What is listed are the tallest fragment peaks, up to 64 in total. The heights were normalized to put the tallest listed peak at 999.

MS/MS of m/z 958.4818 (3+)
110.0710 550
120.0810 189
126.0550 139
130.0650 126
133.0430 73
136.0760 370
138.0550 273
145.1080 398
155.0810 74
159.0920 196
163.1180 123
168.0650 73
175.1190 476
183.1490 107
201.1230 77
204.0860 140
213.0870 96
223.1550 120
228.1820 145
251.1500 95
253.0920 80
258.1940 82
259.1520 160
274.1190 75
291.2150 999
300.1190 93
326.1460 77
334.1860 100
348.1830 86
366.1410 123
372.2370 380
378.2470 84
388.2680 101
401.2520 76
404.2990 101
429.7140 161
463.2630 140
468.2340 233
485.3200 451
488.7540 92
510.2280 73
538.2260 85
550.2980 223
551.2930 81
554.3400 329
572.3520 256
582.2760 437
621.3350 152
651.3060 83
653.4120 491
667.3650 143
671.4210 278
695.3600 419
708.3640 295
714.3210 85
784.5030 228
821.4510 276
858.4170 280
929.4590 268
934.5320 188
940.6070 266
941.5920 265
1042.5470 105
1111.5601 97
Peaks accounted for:
* 291.22 = y1
* 463.26 = y3
* 550.30 = y4
* 621.34 = y5
* 708.36 = y6
* 821.45 = y7
* 934.53 = y8
* 468.23 = b3
* 582.28 = b5
* 695.36 = b6
* 348.18 = b6^2
* 858.42 = b7
* 429.71 = b7^2
* 929.46 = b8
* 1042.55 = b9
* 1111.56 = b10-H2O
* 667.37 = a6
* 201.12 = internal IS
* 213.09 = internal PD
* 223.16 = internal HL-CO
* 251.15 = internal HL
* 253.09 = internal HD
* 274.12 = internal SW
* 300.12 = internal SPD
* 326.15 = internal STH
* 538.23 = internal PDSTH
* 651.31 = internal PDSTHL
* 110.07 = H immonium
* 136.08 = Y immonium
* 159.09 = W immonium
* 145.11 = cleaved tag
Assignment: [iTRAQ4plex]-AHDGGIYAISWSPDSTHLLSASGDK[iTRAQ4plex]
Chance of being right: 0.99
Modifications: an iTRAQ 4-plex tag on the N-terminus and an iTRAQ 4-plex tag on K25
Molecular formula: C121[13C]6H193N33[15N]2O41
Calculated mass: 2872.4235 Da
Precursor mass error: +0.0 ppm
Intensity explained: 53%
Bond coverage: 13 of 24
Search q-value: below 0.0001
Protein: WD repeat-containing protein 1 (Wdr1, O88342)
Location: 232-256
Taxon: Mus musculus
Observed mass: 2872.424 Da

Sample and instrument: Sample species: Mus musculus. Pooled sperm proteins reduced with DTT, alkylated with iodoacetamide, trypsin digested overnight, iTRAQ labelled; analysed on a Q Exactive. Experimental condition: material: sperm; itraq mix: Cmtm4 knockout and wild type. Digestion: trypsin. Measured on Q Exactive.